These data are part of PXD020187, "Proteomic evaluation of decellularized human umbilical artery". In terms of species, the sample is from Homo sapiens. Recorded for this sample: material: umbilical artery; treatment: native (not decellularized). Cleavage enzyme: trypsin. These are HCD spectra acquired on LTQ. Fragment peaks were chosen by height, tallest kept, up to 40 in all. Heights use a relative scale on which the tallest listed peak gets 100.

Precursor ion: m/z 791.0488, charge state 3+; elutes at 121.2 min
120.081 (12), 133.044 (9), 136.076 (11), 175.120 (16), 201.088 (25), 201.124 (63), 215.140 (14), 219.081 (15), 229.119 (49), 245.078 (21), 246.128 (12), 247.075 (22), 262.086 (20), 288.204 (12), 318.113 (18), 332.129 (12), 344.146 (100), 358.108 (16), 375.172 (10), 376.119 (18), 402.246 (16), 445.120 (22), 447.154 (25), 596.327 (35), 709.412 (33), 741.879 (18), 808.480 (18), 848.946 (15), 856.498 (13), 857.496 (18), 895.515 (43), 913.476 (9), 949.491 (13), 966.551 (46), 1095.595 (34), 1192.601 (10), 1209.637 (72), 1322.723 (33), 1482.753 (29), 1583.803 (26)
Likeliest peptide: VEDMAELTC[+57.0215]LNEASVLH[+57.0215]NLR
ID confidence: very likely
Mods: carbamidomethylation on C9 and carbamidomethylation on H17; Formula: C98H163N29O35S2; Calculated monoisotopic mass: 2370.1308 Da; Explained intensity: 90%; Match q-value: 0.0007; Source protein: Myosin-11 (MYH11, P35749); Protein's organism: Homo sapiens; Order not fixed by the main ion series: V1-E2, M4-A5
Peak annotations: 133.044 (immonium C(cam)); 175.120 (y(1)+); 201.088 (int AE); 201.124 (a(2)+); 215.140 (int LT); 219.081 (int DM-CO); 229.119 (b(2)+); 245.078 (int ED); 247.075 (int DM); 262.086 (int TC[+57.0215]); 288.204 (y(2)+); 318.113 (int DMA); 332.129 (int MAE); 344.146 (b(3)+); 358.108 (int EDM-H2O); 375.172 (int LTC[+57.0215]); 376.119 (int EDM); 402.246 (y(3)+); 447.154 (int EDMA); 596.327 (y(4)+); 709.412 (y(5)+); 741.879 (y(12)++); 808.480 (y(6)+); 848.946 (y(14)++); 895.515 (y(7)+); 913.476 (y(15)++); 966.551 (y(8)+); 1095.595 (y(9)+); 1192.601 (y(10)-NH3+); 1209.637 (y(10)+); 1322.723 (y(11)+); 1482.753 (y(12)+); 1583.803 (y(13)+)